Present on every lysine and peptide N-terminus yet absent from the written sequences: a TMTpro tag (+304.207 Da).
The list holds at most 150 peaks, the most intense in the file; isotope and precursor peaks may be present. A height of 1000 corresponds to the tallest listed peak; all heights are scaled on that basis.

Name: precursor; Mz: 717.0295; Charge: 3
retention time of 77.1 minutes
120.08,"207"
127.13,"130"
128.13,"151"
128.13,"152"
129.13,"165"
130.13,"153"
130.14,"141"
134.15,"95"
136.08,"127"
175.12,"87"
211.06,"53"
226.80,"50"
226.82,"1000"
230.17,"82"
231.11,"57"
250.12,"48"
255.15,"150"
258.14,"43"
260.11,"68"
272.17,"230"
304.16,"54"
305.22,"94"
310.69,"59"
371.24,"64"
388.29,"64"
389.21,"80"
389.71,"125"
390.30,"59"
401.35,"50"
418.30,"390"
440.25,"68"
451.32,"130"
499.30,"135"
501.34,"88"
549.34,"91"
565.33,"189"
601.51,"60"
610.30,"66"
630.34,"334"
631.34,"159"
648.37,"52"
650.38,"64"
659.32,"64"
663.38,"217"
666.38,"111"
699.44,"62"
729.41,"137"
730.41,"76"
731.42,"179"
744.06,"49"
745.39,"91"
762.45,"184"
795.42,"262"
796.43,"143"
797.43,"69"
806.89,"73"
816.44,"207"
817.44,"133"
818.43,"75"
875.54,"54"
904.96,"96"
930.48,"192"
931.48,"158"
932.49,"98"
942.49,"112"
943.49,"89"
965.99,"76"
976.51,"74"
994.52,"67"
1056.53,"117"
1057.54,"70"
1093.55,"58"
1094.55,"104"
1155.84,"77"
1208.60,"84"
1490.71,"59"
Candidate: LM[+15.9949]TEFNYNSVMQVPR
Est. probability: 0.99
Mods: oxidation on M2
Molecular formula: C88[13C]7H150N22[15N]2O28S2
Monoisotopic mass: 2148.0668 Da
Mass error: -0.1 ppm
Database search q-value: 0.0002
Residues the ladder does not order: none
Peak labels: 120.08 -> immonium F, 127.13 -> reporter, 128.13 -> reporter, 128.13 -> reporter, 129.13 -> reporter, 130.13 -> reporter, 130.14 -> reporter, 134.15 -> reporter, 136.08 -> immonium Y, 175.12 -> y1, 255.15 -> y2-NH3, 260.11 -> int MQ, 272.17 -> y2, 305.22 -> cleaved tag, 371.24 -> y3, 390.30 -> a1, 418.30 -> b1, 499.30 -> y4, 501.34 -> b2-CH4SO, 565.33 -> b2, 630.34 -> y5, 631.34 -> y5 isotope, 648.37 -> b3-H2O, 666.38 -> b3, 729.41 -> y6, 730.41 -> y6 isotope, 731.42 -> b4-CH4SO, 795.42 -> b4, 796.43 -> b4 isotope, 797.43 -> b4 2nd isotope, 816.44 -> y7, 817.44 -> y7 isotope, 930.48 -> y8, 931.48 -> y8 isotope, 932.49 -> y8 2nd isotope, 942.49 -> b5, 943.49 -> b5 isotope, 1056.53 -> b6, 1057.54 -> b6 isotope, 1093.55 -> y9

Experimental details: Proteins were digested with trypsin. The spectra were recorded on Orbitrap Fusion Lumos.